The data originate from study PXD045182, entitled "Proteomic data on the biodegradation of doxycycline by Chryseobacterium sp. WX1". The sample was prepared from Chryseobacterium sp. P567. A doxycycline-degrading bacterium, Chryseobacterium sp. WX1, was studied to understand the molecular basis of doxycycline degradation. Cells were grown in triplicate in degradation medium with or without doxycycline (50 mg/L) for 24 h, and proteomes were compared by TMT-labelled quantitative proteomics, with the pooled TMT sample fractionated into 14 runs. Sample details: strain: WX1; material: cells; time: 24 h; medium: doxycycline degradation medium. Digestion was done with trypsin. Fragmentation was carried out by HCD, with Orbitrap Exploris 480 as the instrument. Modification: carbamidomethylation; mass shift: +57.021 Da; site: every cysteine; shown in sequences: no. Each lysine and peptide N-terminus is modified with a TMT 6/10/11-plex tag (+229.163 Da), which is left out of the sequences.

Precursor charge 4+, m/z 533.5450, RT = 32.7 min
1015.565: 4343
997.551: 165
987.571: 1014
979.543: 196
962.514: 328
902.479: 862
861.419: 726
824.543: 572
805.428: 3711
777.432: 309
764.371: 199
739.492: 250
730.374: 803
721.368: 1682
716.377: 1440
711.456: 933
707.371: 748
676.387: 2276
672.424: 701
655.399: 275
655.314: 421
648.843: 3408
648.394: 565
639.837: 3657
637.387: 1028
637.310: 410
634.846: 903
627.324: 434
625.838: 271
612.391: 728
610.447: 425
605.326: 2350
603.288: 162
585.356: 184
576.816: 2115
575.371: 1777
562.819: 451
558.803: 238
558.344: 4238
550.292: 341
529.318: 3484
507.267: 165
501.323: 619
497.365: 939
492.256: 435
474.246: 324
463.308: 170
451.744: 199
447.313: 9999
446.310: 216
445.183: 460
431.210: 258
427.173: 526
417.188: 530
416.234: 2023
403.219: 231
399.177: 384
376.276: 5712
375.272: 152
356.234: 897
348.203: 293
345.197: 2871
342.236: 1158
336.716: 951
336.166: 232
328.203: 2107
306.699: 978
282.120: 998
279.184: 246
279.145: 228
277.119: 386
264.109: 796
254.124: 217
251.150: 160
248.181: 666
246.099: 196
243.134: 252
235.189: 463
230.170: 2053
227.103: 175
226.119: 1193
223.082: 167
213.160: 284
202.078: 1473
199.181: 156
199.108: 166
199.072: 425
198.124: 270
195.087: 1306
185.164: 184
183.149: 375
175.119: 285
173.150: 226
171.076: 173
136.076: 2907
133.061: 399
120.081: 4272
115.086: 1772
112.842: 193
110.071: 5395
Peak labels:
mz,ion
110.071,immonium H
120.081,immonium F
136.076,immonium Y
195.087,int. HG
198.124,int. PQ-CO
199.108,int. EP-CO
226.119,int. PQ
227.103,int. EP
230.170,tag ion
251.150,int. IH
264.109,int. HGS-H2O
277.119,int. FE
282.120,int. HGS
328.203,y4-NH3²⁺
336.716,y4²⁺
345.197,b1
348.203,int. PIH
376.276,y1
416.234,b2
445.183,int. HGSY
447.313,y2
492.256,int. PIHGS
501.323,a3
529.318,b3
550.292,y8-NH3²⁺
558.344,y3-NH3
558.803,y8²⁺
575.371,y3
576.816,b8²⁺
605.326,b9²⁺
639.837,b10-H2O²⁺
648.394,a4
648.843,b10²⁺
655.399,y4-NH3
672.424,y4
676.387,b4
721.368,b11-H2O²⁺
730.374,b11²⁺
777.432,a5
805.428,b5
902.479,b6
962.514,y7-NH3
979.543,y7
987.571,a7
997.551,b7-H2O
1015.565,b7
Shortlist: {"N(+0.98)ALFEPIHGSYPQAK": 0.99}
PTMs: deamidation on N1; Molecular formula: C93[13C]8H153N21[15N]2O27; Share of listed intensity explained: 76%; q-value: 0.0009; Residues whose order the peaks leave open: none